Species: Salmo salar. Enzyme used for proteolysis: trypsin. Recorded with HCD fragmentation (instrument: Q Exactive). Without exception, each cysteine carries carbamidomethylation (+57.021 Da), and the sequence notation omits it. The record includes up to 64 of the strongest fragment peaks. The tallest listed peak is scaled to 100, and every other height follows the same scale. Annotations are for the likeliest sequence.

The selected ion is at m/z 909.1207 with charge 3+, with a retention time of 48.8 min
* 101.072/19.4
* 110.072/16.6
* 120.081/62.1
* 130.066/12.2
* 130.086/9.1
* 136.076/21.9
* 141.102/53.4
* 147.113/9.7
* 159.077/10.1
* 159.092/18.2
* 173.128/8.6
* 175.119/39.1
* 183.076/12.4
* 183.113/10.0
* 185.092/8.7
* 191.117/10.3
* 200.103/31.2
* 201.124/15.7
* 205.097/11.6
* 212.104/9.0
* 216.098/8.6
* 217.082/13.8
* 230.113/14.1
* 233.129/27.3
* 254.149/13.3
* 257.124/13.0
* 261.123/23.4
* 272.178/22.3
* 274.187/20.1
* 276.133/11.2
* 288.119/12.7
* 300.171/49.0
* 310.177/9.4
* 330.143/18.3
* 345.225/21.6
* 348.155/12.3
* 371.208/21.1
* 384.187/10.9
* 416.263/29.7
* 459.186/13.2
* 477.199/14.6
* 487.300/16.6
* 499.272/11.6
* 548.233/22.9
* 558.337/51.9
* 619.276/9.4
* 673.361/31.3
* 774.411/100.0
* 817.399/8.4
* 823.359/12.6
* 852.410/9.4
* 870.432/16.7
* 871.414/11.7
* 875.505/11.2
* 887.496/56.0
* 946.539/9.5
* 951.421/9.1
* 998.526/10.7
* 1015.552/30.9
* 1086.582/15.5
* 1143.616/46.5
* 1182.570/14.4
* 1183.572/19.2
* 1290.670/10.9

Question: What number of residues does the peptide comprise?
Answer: 27 residues in total.

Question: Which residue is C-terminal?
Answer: Arginine (R)

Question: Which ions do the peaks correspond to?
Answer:
y1 +R: 175.119
y2 +V: 274.187
y3 +A: 345.225
y4 +A: 416.263
y5 +A: 487.300
y6 +A: 558.337
y7 +D: 673.361
y8 +T: 774.411
y9 +L: 887.496
y10 +Q: 1015.552
y11 +A: 1086.582
y12 +G: 1143.616
y13 +F: 1290.670
b2 +AQ: 200.103
b8: 817.399
y10-17: 998.526
y10-18^2: 499.272
b2-17: 183.076
b4-18: 384.187
b9-18: 870.432
b9-17: 871.414
internal-SL-28: 173.128
internal-SL-18: 183.113
internal-SL: 201.124
internal-FG: 205.097
internal-QT-18: 212.104
internal-SQ: 216.098
internal-SE: 217.082
internal-QT: 230.113
internal-PY-28: 233.129
internal-GAQ: 257.124
internal-PY: 261.123
internal-AFG: 276.133
internal-SEA: 288.119
internal-PYS-18: 330.143
internal-PYS: 348.155
internal-PYSE: 477.199
internal-PYSEA: 548.233
Imm-Q: 101.072
Imm-F: 120.081
Imm-Y: 136.076

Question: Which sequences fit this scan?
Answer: {"AQTTSQSLAPYSEAFGAQLTDAAAAVR": "99%"}

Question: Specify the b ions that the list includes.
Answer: b2 and b8.

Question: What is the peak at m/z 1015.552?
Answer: That's y10 at m/z 1015.552, in other words the last 10 residues (QLTDAAAAVR), charge 1+.

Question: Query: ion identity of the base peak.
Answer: For m/z 774.411, the assignment is y8: the last 8 residues (TDAAAAVR), charge 1+.